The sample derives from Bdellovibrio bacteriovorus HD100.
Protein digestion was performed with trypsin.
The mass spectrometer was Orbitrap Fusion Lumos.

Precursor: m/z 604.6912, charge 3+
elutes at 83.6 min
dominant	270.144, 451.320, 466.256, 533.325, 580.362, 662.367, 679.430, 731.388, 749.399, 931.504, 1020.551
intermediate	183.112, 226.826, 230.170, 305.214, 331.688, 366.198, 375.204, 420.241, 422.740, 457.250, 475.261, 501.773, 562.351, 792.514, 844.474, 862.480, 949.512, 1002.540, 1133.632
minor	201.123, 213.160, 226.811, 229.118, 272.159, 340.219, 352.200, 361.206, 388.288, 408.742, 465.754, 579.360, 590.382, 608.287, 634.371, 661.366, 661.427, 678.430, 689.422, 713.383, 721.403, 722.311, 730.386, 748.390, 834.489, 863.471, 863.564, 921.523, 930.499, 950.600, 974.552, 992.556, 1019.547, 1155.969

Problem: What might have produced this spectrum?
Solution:
  [+304.2071]-DIESLSALVEK[+304.2071]: secure, 99%

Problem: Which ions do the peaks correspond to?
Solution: internal SL-H2O = 183.112 | internal SL = 201.123 | internal LV = 213.160 | internal VE = 229.118 | internal LSA = 272.159 | cleaved tag = 305.214 | y3^2+ = 340.219 | b1 = 420.241 | y1 = 451.320 | b2 = 533.325 | y2-H2O = 562.351 | y2 = 580.362 | a3 = 634.371 | b3 = 662.367 | y3 = 679.430 | a4 = 721.403 | b4-H2O = 731.388 | b4 = 749.399 | y4 = 792.514 | a5 = 834.489 | b5-H2O = 844.474 | b5 = 862.480 | a6 = 921.523 | b6-H2O = 931.504 | b6 = 949.512 | a7 = 992.556 | b7-H2O = 1002.540 | b7 = 1020.551 | b8 = 1133.632